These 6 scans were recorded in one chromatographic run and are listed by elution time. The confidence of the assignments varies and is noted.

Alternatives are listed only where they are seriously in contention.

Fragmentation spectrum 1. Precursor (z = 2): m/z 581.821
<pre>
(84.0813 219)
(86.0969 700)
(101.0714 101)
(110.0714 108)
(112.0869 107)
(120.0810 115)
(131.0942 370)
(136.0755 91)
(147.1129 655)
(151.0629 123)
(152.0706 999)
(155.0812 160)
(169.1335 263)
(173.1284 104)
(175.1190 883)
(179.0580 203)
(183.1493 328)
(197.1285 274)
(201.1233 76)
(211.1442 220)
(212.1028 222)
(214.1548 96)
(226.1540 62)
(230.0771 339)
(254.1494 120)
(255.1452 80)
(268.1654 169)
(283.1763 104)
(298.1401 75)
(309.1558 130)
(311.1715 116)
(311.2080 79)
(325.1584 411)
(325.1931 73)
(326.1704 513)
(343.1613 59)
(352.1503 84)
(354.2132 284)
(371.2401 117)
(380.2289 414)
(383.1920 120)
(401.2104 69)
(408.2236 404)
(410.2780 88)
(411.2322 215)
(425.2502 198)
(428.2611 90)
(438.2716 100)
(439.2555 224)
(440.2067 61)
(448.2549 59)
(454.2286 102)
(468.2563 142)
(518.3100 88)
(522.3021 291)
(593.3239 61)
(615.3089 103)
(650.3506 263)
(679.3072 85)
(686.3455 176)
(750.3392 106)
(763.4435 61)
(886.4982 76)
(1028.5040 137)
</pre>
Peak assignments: nothing assigned
Best match: unknown

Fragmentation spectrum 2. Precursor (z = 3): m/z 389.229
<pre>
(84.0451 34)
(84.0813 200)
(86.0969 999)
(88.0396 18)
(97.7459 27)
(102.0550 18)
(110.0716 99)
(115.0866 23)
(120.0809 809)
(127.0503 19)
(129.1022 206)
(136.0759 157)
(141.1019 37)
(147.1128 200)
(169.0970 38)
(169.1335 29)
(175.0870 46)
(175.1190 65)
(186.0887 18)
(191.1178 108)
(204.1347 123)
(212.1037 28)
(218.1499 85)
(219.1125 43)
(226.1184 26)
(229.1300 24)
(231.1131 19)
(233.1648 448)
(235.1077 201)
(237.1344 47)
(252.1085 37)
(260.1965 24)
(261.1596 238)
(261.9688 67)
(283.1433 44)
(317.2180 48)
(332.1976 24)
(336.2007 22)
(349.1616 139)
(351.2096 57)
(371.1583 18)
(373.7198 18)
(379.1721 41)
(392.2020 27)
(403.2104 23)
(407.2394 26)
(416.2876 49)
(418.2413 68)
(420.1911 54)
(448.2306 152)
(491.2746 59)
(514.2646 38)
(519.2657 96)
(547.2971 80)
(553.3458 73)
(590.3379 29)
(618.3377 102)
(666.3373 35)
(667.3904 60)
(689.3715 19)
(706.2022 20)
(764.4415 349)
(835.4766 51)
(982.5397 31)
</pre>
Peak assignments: nothing assigned
Best match: no reliable match

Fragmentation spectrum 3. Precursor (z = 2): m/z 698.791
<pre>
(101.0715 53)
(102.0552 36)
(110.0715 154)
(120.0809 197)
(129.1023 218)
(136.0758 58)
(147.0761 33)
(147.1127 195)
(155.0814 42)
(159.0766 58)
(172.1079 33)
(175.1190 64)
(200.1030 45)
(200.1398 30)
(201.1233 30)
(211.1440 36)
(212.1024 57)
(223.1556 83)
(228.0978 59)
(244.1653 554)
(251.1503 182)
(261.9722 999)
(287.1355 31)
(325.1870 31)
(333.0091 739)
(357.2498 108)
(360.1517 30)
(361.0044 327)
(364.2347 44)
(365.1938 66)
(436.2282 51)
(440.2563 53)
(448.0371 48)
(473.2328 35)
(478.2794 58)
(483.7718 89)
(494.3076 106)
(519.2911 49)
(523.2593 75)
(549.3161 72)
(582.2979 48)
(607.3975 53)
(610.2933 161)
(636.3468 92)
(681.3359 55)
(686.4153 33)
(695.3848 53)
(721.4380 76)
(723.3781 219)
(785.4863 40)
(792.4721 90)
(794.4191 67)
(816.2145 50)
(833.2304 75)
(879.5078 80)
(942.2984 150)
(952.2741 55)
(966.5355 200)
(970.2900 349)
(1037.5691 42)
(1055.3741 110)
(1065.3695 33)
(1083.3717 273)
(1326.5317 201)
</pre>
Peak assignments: nothing assigned
Best match: unknown

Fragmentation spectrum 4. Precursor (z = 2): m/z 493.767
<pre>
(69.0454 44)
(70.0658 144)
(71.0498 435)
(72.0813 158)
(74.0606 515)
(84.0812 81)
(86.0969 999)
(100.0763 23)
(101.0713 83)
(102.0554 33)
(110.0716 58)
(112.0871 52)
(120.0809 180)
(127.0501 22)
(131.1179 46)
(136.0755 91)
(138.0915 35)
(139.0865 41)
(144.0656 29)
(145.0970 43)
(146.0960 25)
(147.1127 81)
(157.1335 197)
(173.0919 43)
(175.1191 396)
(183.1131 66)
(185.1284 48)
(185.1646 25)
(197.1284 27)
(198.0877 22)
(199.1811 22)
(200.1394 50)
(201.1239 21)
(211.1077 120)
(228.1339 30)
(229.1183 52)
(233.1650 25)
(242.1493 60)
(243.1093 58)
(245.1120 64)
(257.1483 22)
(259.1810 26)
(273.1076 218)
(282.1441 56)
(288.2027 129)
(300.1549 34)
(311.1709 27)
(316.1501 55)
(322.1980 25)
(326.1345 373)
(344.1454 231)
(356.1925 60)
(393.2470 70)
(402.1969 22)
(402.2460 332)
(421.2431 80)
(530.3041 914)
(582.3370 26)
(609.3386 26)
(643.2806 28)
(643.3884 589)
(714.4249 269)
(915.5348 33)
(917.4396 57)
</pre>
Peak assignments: nothing assigned
Best match: not identified

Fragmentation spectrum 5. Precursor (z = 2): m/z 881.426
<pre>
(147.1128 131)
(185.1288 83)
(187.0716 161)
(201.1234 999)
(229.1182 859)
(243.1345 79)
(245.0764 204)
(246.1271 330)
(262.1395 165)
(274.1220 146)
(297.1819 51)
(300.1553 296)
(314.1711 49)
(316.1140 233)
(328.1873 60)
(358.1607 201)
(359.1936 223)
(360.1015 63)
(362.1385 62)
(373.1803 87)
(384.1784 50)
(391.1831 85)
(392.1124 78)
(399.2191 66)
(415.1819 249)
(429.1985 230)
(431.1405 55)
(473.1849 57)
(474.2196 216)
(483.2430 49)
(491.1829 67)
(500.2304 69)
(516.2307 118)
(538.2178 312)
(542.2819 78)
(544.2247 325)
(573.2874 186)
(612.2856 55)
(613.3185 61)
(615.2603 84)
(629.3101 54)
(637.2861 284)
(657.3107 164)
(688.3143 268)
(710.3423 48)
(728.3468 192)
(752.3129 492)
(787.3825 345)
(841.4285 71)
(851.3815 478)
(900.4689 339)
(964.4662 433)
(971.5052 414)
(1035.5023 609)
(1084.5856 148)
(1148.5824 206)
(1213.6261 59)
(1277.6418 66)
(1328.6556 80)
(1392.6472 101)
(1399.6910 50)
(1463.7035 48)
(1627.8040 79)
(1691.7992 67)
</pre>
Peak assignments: nothing assigned
Best match: unknown

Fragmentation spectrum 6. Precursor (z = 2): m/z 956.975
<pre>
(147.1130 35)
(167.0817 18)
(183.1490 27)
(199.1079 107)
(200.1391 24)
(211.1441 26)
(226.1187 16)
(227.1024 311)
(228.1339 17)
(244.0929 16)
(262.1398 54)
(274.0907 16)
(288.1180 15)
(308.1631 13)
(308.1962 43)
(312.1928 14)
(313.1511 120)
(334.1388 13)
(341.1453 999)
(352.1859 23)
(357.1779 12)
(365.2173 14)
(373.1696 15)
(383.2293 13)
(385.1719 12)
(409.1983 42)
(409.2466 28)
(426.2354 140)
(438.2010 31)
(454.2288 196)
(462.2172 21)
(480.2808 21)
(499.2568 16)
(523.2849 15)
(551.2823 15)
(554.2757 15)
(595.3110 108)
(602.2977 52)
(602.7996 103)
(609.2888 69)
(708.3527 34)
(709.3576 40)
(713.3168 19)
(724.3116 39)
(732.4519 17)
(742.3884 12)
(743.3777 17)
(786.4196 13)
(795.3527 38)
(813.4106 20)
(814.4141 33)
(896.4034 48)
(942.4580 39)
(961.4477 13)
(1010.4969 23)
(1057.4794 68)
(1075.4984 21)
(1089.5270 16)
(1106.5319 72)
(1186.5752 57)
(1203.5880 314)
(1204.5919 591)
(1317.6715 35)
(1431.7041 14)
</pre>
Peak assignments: nothing assigned
Best match: unidentified

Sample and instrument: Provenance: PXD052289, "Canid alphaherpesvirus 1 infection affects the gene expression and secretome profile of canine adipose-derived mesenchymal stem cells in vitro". The sample under study is from Canis lupus familiaris. The study asks how infection with canid alphaherpesvirus 1 changes canine adipose-derived mesenchymal stem cells. Cells from six donor dogs were left uninfected or infected, and the proteins they secreted into serum-free medium over 48 hours were profiled by label-free LC-MS/MS. The sample: material: secretome (conditioned medium) of adipose-derived mesenchymal stem cells; medium: DMEM low glucose. Peptides were generated by digestion with trypsin. The peptides were measured on Q Exactive Plus.